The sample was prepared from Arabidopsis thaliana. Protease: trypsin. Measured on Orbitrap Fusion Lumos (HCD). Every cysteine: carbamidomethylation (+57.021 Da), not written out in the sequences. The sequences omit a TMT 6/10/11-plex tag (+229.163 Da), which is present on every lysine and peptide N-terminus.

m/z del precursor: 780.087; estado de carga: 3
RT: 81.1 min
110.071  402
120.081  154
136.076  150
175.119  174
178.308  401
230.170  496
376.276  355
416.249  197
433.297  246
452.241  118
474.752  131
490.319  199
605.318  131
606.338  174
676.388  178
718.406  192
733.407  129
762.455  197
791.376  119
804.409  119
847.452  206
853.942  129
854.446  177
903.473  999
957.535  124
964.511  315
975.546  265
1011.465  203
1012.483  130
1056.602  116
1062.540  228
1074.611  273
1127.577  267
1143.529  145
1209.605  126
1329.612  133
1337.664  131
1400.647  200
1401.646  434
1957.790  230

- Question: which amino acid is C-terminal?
  Residue: lysine (K).

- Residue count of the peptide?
  17 residues long.

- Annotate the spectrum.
  376.276: y1 | 762.455: y5 | 964.511: y7 | 1127.577: y8 | 605.318: b3 | 718.406: b4 | 975.546: b7 | 1074.611: b8 | 606.338: b9^2 | 957.535: b7-18 | 1056.602: b8-18 | 110.071: imm H | 120.081: imm F | 136.076: imm Y | 230.170: intact tag

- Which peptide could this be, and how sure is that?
  FNNLIGSVHYSDGETVK, probability 99%

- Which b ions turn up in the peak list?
  b3, b4, b7, b8 and b9.

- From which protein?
  Ribonuclease TUDOR 1 (TSN1, Q8VZG7), residues 301 to 317 (shared; other genes: 2).

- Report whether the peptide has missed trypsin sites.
  The peptide contains none.